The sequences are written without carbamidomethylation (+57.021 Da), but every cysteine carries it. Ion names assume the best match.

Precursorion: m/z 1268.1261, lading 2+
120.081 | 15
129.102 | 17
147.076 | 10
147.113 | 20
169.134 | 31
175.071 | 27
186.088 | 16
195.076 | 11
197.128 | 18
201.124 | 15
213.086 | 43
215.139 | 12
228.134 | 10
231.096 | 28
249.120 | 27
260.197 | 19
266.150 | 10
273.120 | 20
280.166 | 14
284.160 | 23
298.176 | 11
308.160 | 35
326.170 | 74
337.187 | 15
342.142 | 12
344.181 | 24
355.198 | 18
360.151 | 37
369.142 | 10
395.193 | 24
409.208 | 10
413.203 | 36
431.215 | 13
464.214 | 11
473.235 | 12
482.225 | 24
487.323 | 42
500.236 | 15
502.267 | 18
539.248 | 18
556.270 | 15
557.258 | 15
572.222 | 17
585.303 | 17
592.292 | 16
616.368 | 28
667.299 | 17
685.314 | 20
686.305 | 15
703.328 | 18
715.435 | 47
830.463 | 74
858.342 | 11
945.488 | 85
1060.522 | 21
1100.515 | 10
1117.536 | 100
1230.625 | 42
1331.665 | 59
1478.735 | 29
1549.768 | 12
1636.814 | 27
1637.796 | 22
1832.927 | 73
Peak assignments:
- y1, 147.113
- y2, 260.197
- y4, 487.323
- y5, 616.368
- y6, 715.435
- y7, 830.463
- y8, 945.488
- y9, 1060.522
- y10, 1117.536
- y11, 1230.625
- y12, 1331.665
- y13, 1478.735
- y14, 1549.768
- y15, 1636.814
- y17, 1832.927
- b2, 231.096
- b3, 344.181
- b4, 431.215
- b7, 703.328
- y1-18, 129.102
- y10-17, 1100.515
- b2-18, 213.086
- b3-18, 326.170
- b4-18, 413.203
- b5-18, 500.236
- b6-18, 557.258
- b7-18, 685.314
- b7-17, 686.305
- int SS-28, 147.076
- int PV-28, 169.134
- int SS, 175.071
- int GQ, 186.088
- int PV, 197.128
- int IS, 201.124
- int TI, 215.139
- int NL, 228.134
- int PVS-18, 266.150
- int SGQ, 273.120
- int PVS, 284.160
- int PVSA, 355.198
- int SSGQ, 360.151
- int PVSAF, 502.267
- imm F, 120.081
Call: ETISSGQPVSAFTLGDN[Deamidated]DVENLLK (confidence 99%)
Elemental formula: C109H175N27O42
Precursor mass error: -0.5 ppm
Cleavages seen: 18 of 23
Measured neutral mass: 2534.238 Da
Residues the ladder does not order: E1-T2, S5-Q7, P8-V9, N21-L22

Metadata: Species in the dataset: Spodoptera frugiperda and Trichoplusia ni. Recorded for this sample: strain: Sf21; material: cells; extract: tryptic peptides, high pH reversed-phase prefractionated; method: MaxQuant Andromeda peak list, HCD FTMS. Proteins were digested with trypsin. Fragments with a clear isotope pattern were recalculated as singly charged ions.